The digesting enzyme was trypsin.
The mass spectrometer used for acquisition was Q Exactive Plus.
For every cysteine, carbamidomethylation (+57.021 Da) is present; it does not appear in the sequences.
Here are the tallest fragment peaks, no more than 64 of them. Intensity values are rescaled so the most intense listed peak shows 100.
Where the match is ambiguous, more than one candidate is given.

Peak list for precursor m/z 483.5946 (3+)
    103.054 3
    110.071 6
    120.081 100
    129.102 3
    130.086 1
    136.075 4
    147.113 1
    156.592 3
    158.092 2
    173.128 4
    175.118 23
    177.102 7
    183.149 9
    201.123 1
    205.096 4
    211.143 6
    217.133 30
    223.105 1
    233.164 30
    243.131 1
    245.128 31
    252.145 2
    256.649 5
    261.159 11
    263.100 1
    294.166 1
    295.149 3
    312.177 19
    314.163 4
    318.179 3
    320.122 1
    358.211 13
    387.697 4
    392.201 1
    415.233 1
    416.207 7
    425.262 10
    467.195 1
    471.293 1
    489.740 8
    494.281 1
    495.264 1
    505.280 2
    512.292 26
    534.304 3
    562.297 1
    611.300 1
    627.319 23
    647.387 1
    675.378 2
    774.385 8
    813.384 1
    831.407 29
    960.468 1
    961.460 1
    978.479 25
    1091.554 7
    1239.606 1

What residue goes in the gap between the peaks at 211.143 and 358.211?
The difference is 147.068, which corresponds to phenylalanine (F), residue mass 147.068.

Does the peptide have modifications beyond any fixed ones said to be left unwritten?
The answer is no.

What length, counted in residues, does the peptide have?
Peptide length = 12 residues.

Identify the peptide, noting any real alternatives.
LPFLFGFDSLHR
How sure: 99%

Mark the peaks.
110.071 Imm-H | 120.081 Imm-F | 156.592 y2++ | 158.092 y1-NH3 | 173.128 internal-SL-CO | 175.118 y1 | 177.102 internal-FG-CO | 183.149 a2 | 201.123 internal-SL | 205.096 internal-FG | 211.143 b2 | 217.133 internal-PF-CO | 233.164 internal-FL-CO | 245.128 internal-PF | 256.649 y4++ | 261.159 internal-FL | 263.100 internal-FD | 294.166 y2-H2O | 295.149 y2-NH3 | 312.177 y2 | 314.163 y5++ | 318.179 internal-LFG | 320.122 internal-GFD | 358.211 b3 | 387.697 y6++ | 416.207 y7++ | 425.262 y3 | 471.293 b4 | 489.740 y8++ | 494.281 y4-H2O | 495.264 y4-NH3 | 505.280 internal-PFLF | 512.292 y4 | 562.297 internal-PFLFG | 611.300 y10-NH3++ | 627.319 y5 | 647.387 a6 | 675.378 b6 | 774.385 y6 | 831.407 y7 | 960.468 y8-H2O | 978.479 y8 | 1091.554 y9

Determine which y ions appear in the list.
y1, y2, y3, y4, y5, y6, y7, y8 and y9.

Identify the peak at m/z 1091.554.
At m/z 1091.554: y9, corresponding to the last 9 residues (LFGFDSLHR), charge 1+.

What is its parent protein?
N-acetyltransferase domain-containing protein (PHATRDRAFT_49635, B7GBA6), residues 114 to 125.

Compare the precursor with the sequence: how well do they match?
Using the theoretical m/z of 483.5943, one obtains an error of +0.5 ppm.